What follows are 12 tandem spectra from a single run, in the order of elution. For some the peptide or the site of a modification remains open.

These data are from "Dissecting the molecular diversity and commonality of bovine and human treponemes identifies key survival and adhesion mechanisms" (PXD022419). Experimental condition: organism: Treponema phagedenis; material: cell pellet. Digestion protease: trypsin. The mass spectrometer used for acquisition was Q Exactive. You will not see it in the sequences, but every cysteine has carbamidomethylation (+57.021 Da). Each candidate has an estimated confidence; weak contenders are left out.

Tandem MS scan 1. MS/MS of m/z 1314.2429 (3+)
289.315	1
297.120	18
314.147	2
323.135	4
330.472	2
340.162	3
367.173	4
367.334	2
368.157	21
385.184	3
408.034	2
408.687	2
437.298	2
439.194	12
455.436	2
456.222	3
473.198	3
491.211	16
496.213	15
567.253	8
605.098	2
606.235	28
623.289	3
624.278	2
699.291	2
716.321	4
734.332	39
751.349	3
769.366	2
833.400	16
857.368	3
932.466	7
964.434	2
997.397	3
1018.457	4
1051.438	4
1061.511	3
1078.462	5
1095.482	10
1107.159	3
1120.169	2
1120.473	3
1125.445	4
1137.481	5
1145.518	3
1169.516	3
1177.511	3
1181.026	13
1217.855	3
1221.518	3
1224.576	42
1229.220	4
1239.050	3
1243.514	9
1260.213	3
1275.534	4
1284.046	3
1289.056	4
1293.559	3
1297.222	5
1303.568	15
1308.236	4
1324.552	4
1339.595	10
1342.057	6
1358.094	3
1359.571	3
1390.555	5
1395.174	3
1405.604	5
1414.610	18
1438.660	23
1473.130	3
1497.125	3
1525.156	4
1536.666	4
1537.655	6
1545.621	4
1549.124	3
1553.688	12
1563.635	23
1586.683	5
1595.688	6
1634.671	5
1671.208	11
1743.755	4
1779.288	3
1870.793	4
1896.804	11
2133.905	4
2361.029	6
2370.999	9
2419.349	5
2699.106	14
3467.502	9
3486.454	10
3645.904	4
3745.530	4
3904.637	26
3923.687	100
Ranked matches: {"QQGAAGAGQTQDGGHTDAGPTHGTADDVDYEVVKDNDDK": "probable"}
Modifications: none
Precursor mass error: +1.3 ppm
Share of listed intensity explained: 57%
Backbone bonds with an ion: 18 of 38
Annotation: b3-NH3 (297.120); b3 (314.147); b4-H2O (367.173); b4-NH3 (368.157); b4 (385.184); y7-NH3^2 (408.687); b5-NH3 (439.194); b5 (456.222); y4-H2O (473.198); y4 (491.211); b6-NH3 (496.213); b7-NH3 (567.253); y5 (606.235); b8-H2O (623.289); b8-NH3 (624.278); y6-H2O (716.321); y6 (734.332); b9-H2O (751.349); b9 (769.366); y7 (833.400); y8 (932.466); y9 (1061.511); b12-H2O (1095.482); y21^2 (1145.518); y22^2 (1181.026); y10 (1224.576); b27-NH3^2 (1243.514); y24^2 (1289.056); prec-H2O^3 (1308.236); y11 (1339.595); y27-H2O^2 (1405.604); y27^2 (1414.610); y12 (1438.660); y13-NH3 (1536.666); y13 (1553.688); b17-NH3 (1563.635); y30^2 (1586.683); b33-NH3^2 (1595.688); b18-NH3 (1634.671); y22 (2361.029); b26-NH3 (2370.999); b29-H2O (2699.106); y34-H2O (3467.502)

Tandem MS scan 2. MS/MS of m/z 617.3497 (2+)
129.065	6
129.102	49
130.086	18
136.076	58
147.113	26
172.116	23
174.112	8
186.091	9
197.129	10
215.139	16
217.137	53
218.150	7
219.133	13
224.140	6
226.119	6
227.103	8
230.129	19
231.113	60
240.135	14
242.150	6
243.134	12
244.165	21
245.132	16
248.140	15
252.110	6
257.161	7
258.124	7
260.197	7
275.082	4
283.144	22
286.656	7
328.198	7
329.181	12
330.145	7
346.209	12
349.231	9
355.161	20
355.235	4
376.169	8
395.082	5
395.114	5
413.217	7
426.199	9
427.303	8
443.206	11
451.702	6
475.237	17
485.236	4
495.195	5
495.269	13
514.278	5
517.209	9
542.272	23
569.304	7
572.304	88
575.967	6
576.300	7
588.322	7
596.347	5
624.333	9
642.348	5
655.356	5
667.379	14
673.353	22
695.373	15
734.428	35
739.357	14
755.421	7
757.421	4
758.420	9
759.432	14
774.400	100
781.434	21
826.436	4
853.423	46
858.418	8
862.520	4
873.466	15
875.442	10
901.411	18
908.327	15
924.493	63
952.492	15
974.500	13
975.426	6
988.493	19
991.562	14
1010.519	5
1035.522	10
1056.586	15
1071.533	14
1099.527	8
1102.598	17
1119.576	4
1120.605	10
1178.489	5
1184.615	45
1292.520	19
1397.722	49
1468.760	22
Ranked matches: {"IEEKPFMVIK": "probable"}
Modifications: none
Precursor mass error: +0.8 ppm
Share of listed intensity explained: 15%
Backbone bonds with an ion: 7 of 9
Annotation: y1-H2O (129.102); y1-NH3 (130.086); y1 (147.113); a2 (215.139); b2 (243.134); y2 (260.197); y6 (734.428); b7-NH3 (858.418); y7 (862.520); b7 (875.442); b8 (974.500); y8 (991.562); y9-H2O (1102.598); y9 (1120.605)

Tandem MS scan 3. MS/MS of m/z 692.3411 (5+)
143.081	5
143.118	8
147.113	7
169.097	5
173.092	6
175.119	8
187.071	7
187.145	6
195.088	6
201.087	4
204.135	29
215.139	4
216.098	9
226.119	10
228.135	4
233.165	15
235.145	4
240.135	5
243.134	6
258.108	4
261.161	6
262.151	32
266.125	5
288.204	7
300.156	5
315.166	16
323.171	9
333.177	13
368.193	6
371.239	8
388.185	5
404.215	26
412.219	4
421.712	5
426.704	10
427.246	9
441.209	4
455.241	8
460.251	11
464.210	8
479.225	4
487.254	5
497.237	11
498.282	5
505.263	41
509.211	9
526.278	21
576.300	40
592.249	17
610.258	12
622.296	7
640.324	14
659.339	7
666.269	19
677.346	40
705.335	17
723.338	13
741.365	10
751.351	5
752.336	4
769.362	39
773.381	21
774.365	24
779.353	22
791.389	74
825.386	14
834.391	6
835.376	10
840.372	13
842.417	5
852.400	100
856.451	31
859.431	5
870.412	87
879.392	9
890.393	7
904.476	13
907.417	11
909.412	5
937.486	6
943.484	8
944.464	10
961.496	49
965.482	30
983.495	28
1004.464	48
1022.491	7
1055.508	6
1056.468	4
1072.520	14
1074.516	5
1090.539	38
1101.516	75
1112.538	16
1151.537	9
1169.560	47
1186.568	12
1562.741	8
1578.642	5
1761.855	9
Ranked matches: {"KATEKPNSLFSDEDKAPAAQEVPPQLSDSDSR": "probable"}
Modifications: none
Precursor mass error: +1.3 ppm
Share of listed intensity explained: 23%
Backbone bonds with an ion: 12 of 31
Annotation: y1 (175.119); internal APA (240.135); y2 (262.151); internal NSL (315.166); internal PPQ (323.171); internal PAAQ (368.193); b4-H2O (412.219); y4 (464.210); internal PAAQE (497.237); y6 (666.269); y7 (779.353); b8 (856.451); y8-NH3 (890.393); y8 (907.417); b18^2 (965.482); y9 (1004.464); y10 (1101.516); b14 (1562.741); b16 (1761.855)

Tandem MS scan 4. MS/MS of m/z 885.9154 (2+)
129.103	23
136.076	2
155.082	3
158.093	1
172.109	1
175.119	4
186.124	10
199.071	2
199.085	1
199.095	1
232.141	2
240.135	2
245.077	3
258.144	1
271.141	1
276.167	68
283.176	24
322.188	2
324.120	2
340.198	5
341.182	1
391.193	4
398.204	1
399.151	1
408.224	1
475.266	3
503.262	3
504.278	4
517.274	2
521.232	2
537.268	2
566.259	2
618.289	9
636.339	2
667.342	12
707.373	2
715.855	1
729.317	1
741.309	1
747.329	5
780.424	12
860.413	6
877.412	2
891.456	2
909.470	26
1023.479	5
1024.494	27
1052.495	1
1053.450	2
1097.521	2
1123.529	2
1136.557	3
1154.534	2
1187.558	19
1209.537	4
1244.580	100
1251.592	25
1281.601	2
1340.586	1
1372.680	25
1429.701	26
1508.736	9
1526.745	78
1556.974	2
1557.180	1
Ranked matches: {"LSGMTGTADTEAVEFNK": "probable"}
Modifications: none
Precursor mass error: +1.2 ppm
Share of listed intensity explained: 7%
Backbone bonds with an ion: 8 of 16
Annotation: y1-H2O (129.103); b3-H2O (240.135); b3 (258.144); y3-NH3 (391.193); y3 (408.224); y4 (537.268); y5 (636.339); y6 (707.373); prec-NH3^2 (877.412); y9 (1052.495); y10 (1123.529); y12 (1281.601)

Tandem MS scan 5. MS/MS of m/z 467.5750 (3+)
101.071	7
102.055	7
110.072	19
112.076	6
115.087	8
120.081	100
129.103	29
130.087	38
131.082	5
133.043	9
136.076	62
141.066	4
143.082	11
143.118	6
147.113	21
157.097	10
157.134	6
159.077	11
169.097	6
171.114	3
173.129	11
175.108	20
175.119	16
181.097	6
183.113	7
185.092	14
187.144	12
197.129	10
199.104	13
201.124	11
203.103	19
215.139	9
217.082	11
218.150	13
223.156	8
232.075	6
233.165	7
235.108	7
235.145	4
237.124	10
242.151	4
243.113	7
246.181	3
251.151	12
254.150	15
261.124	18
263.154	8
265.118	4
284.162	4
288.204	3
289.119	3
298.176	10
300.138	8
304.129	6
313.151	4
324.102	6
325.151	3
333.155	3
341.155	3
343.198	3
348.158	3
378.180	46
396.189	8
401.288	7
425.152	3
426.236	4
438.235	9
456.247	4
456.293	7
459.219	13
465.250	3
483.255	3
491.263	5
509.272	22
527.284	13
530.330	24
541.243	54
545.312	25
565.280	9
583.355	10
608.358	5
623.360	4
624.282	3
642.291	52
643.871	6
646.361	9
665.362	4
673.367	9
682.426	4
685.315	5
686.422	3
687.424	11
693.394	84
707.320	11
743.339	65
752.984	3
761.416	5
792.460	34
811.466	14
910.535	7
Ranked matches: {"TTLSAAITTYCAK": "confident"}
Modifications: only the fixed ones
Precursor mass error: +1.0 ppm
Share of listed intensity explained: 37%
Backbone bonds with an ion: 7 of 12
Annotation: y1-H2O (129.103); y1-NH3 (130.087); C(cam) immonium (133.043); Y immonium (136.076); y1 (147.113); a2 (175.108); b2-H2O (185.092); y2-NH3 (201.124); b2 (203.103); y2 (218.150); b3-H2O (298.176); internal LSAA (343.198); y3 (378.180); internal TYC (425.152); b5-H2O (456.247); b6-H2O (527.284); y4 (541.243); y5-H2O (624.282); y5 (642.291); y6 (743.339)
Probably mixed in: FDETVEVHVSLK, charge 3, m/z 468.24; its peaks: y5 (583.355); y6 (682.426); y7 (811.466); y8 (910.535)

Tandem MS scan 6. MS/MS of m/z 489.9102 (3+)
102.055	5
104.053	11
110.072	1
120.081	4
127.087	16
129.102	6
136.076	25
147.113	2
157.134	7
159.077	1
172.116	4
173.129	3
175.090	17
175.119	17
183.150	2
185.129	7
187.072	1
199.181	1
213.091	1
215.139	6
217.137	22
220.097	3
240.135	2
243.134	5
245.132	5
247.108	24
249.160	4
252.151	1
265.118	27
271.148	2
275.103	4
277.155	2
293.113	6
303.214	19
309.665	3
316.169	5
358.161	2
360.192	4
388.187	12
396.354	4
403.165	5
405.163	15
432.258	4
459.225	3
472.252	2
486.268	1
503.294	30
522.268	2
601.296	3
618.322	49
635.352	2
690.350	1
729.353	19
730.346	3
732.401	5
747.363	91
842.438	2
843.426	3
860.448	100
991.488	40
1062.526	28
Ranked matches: {"EYLAMLEDAEKR": "confident"}
Modifications: none
Precursor mass error: +0.8 ppm
Share of listed intensity explained: 82%
Backbone bonds with an ion: 10 of 11
Annotation: a1 (102.055); M immonium (104.053); Y immonium (136.076); internal LA-CO (157.134); internal DA-CO (159.077); y1 (175.119); internal LA (185.129); internal DA (187.072); internal LE-CO (215.139); internal ML-CO (217.137); internal LE (243.134); internal ML (245.132); internal YL-CO (249.160); y4^2 (252.151); a2 (265.118); b2-H2O (275.103); internal YL (277.155); b2 (293.113); y2 (303.214); y5^2 (309.665); internal LAM (316.169); internal LED (358.161); b3-H2O (388.187); y3 (432.258); b4-H2O (459.225); y4-NH3 (486.268); y4 (503.294); y5-NH3 (601.296); y5 (618.322); y6-H2O (729.353); y6 (747.363); y7-H2O (842.438); y7-NH3 (843.426); y7 (860.448); y8 (991.488); y9 (1062.526)

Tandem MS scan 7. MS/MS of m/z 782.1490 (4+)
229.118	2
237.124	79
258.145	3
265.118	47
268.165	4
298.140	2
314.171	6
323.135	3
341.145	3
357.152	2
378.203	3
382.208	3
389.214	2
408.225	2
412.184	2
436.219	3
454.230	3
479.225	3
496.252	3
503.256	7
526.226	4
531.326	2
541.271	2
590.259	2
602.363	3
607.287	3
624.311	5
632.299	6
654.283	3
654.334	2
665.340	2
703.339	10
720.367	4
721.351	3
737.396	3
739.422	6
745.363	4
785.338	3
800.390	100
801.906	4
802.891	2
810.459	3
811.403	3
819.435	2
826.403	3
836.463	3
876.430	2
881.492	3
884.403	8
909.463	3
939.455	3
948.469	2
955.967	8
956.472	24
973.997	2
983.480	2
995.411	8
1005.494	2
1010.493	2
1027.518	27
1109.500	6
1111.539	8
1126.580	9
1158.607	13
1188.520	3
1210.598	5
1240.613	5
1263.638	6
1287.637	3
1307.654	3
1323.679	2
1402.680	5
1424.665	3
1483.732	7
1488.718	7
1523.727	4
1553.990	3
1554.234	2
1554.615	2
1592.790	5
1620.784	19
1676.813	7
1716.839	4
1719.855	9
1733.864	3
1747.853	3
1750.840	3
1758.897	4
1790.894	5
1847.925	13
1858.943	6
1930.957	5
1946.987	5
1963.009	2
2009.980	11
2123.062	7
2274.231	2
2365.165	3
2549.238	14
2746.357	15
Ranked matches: no reliable match
Seems to contain ions of: TYLPVANNQLVYAHFEHVAGVPAENNQK, charge 4, m/z 781.65; its peaks: b2 (265.118); b3 (378.203); y3 (389.214); y4 (503.256); y5 (632.299); y6 (703.339); y7 (800.390); y10 (1027.518); y11 (1126.580); y12 (1263.638); y15 (1676.813); y16 (1747.853); y18 (2009.980); y19 (2123.062); y21 (2365.165); y25 (2746.357)

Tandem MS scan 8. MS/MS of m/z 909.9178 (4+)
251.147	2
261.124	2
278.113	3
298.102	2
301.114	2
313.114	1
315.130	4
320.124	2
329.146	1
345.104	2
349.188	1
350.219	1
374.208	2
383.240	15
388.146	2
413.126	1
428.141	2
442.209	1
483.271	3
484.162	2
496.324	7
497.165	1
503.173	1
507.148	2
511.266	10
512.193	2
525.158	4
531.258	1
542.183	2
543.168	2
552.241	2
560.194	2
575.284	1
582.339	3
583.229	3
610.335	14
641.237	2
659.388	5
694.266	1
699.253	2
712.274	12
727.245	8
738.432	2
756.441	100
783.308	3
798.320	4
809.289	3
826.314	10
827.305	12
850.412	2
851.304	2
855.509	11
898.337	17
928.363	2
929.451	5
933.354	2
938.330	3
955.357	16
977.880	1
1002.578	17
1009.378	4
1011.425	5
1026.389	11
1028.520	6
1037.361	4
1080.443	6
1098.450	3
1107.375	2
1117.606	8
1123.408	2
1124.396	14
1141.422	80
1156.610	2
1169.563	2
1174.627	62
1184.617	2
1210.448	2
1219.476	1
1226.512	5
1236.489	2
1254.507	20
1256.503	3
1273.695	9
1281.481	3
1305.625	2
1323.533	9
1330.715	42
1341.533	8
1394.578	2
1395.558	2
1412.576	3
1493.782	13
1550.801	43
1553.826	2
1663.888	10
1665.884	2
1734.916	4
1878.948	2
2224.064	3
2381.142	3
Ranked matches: unassigned
Seems to contain ions of: NEADCHVEADISANDDGSALGYGVGDFVPYLHVK, charge 4, m/z 909.42; its peaks: b3 (315.130); y3 (383.240); y4 (496.324); y5 (659.388); b6 (727.245); y6 (756.441); b7 (826.314); y7 (855.509); b8 (955.357); y8 (1002.578); b9 (1026.389); y9 (1117.606); b10 (1141.422); y10 (1174.627); b11 (1254.507); y11 (1273.695); y12 (1330.715); b12 (1341.533); b13 (1412.576); y13 (1493.782); y14 (1550.801); y15 (1663.888); y16 (1734.916); y23 (2381.142)

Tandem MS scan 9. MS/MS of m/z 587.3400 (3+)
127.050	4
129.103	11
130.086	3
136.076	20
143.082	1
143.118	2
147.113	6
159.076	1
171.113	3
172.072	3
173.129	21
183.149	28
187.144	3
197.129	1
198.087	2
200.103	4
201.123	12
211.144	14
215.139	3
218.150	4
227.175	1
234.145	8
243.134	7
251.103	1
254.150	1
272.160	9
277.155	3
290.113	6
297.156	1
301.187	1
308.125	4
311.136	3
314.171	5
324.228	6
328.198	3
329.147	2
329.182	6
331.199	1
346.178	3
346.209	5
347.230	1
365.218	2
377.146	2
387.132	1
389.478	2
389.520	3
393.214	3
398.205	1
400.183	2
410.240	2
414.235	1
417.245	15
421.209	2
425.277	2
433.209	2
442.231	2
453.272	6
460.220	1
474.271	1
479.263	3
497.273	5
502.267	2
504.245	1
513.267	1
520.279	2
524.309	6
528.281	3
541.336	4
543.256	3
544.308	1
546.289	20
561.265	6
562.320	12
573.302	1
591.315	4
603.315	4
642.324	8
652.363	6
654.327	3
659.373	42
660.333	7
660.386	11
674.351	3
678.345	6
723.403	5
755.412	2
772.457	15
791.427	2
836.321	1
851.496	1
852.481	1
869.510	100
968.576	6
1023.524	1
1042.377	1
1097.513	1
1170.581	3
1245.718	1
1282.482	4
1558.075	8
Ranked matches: no peptide assigned
Seems to contain ions of: TVAVGSYLVPILEAQAK, charge 3, m/z 587.01; its peaks: y1 (147.113); b2 (201.123); y2 (218.150); b3 (272.160); y3 (346.209); y4 (417.245); y5 (546.289); y6 (659.373); b7 (678.345); y7 (772.457); b8 (791.427); y8 (869.510); y9 (968.576)

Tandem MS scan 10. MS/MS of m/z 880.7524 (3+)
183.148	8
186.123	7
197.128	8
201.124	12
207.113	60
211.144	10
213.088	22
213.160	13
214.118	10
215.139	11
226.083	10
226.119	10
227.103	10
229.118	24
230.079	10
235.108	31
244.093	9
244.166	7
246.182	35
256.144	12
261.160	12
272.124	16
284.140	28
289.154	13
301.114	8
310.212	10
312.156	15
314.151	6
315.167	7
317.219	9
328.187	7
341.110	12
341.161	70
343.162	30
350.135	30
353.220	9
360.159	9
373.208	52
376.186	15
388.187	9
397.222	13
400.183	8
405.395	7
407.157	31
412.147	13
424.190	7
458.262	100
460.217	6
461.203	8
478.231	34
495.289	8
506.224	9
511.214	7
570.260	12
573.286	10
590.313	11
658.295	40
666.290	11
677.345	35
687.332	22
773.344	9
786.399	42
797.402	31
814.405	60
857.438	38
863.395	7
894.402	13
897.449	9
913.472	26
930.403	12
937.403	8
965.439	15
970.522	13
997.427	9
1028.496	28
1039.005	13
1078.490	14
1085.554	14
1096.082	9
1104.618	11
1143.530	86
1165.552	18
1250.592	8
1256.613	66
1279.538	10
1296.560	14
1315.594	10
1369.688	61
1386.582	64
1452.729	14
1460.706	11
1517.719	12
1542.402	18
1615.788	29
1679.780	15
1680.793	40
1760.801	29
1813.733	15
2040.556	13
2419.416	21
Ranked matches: {"QNDAVTSGYMLDLFDLAVNDPDVK": "probable"}
Modifications: none
Precursor mass error: -2.7 ppm
Share of listed intensity explained: 16%
Backbone bonds with an ion: 9 of 23
Annotation: b2-NH3 (226.083); y2 (246.182); b3-NH3 (341.110); b4-NH3 (412.147); y4 (458.262); b5-NH3 (511.214); y5 (573.286); y6 (687.332); b8 (773.344); y7 (786.399); y8 (857.438); y9 (970.522); y10 (1085.554)
Probably mixed in: YADGVGPWIYM(ox)LIDDVHSSADAVK, charge 3, m/z 880.09; its peaks: b2 (235.108); y3 (317.219); b3 (350.135); b4 (407.157); b5 (506.224); y6 (590.313); y7 (677.345); y8 (814.405); y9 (913.472); y10 (1028.496); y11 (1143.530); y12 (1256.613)

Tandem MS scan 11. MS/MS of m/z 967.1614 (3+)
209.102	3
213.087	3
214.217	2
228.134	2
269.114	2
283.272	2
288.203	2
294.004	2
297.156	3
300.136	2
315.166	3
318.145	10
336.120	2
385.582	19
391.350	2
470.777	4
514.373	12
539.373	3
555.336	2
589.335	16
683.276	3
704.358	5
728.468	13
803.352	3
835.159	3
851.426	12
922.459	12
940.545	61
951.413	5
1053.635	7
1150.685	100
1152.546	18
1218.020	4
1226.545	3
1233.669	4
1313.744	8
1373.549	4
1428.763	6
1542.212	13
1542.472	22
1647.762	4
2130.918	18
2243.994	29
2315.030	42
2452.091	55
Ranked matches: {"INSITESSFSEYLDYPLPDVDLLIR": "probable"}
Modifications: none
Precursor mass error: +2.9 ppm
Share of listed intensity explained: 41%
Backbone bonds with an ion: 10 of 24
Annotation: internal PD (213.087); b2 (228.134); y2 (288.203); b3-H2O (297.156); b3 (315.166); y8^2 (470.777); y4 (514.373); y6 (728.468); y8 (940.545); y9 (1053.635); y10 (1150.685); y11 (1313.744); y12 (1428.763)

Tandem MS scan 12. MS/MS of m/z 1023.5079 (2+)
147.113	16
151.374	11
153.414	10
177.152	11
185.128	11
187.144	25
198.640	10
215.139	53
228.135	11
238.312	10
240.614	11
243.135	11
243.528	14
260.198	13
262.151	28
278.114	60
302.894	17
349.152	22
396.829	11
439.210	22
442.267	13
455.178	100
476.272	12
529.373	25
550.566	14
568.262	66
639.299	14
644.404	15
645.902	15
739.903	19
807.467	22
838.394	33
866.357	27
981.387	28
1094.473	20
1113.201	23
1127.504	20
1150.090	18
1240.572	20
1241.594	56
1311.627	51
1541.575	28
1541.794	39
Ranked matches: unknown